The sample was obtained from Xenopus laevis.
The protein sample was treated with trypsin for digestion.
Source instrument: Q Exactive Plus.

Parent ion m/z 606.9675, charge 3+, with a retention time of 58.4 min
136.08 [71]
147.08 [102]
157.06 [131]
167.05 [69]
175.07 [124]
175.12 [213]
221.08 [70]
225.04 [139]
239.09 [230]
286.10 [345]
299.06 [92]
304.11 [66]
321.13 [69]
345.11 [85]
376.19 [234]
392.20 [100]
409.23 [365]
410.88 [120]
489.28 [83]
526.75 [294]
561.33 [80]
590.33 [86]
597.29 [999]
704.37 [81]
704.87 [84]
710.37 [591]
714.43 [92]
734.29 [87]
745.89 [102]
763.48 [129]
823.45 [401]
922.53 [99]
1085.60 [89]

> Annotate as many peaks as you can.
136.08 [imm. Y]; 147.08 [a2]; 157.06 [b2-18]; 175.07 [b2]; 175.12 [y1]; 286.10 [b3-18]; 304.11 [b3]; 392.20 [y3-17]; 409.23 [y3]; 597.29 [y5]; 710.37 [y6]; 734.29 [b7]; 823.45 [y7]; 922.53 [y8]; 1085.60 [y9]

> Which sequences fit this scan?
1) SSEMGLEYVILGMPHR | very high, 99%

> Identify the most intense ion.
It is y5 at m/z 597.29: the last 5 residues (GMPHR), charge 1+.

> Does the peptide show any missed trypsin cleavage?
No.

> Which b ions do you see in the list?
b2, b3 and b7.

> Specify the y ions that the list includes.
y1, y3, y5, y6, y7, y8 and y9.